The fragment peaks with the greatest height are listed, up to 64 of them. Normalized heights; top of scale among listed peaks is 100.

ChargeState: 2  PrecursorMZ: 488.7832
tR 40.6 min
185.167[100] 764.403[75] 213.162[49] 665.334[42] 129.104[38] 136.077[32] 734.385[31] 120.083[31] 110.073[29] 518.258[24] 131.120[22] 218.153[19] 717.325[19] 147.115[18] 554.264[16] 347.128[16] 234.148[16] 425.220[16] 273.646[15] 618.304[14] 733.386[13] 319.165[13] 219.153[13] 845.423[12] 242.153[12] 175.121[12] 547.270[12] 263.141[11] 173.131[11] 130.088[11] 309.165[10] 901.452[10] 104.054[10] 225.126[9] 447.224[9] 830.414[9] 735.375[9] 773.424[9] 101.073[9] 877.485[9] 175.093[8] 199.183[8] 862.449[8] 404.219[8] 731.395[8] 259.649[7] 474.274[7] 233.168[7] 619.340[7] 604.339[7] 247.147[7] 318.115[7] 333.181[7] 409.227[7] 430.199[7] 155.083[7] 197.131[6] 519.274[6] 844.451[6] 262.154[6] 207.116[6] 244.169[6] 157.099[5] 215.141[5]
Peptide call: VIVFAQGDK
ID confidence: very high, 99%
Formula: C45H73N11O13 | Calculated monoisotopic mass: 975.5389 Da | Share of listed intensity explained: 44% | Bond coverage: 7 of 8 | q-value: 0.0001 | Measured neutral mass: 975.552 Da
Interpreted peaks: 101.073 imm. Q, 120.083 imm. F, 129.104 y1-H2O, 130.088 y1-NH3, 147.115 y1, 185.167 a2, 213.162 b2, 319.165 y3, 430.199 y4-NH3, 447.224 y4, 518.258 y5, 665.334 y6, 764.403 y7, 877.485 y8
Probably co-isolated: QANLHALYEYSR (3+, m/z 488.92): 175.121 y1, 262.154 y2, 425.220 y3, 554.264 y4, 717.325 y5, 830.414 y6, 901.452 y7

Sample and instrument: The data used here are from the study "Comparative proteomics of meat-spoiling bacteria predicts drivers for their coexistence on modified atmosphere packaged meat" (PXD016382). Experimental condition: material: bacterial cells; medium: meat simulation medium; time: exponential growth phase. Proteolysis: trypsin. Instrument: Q Exactive HF-X (fragmentation by HCD).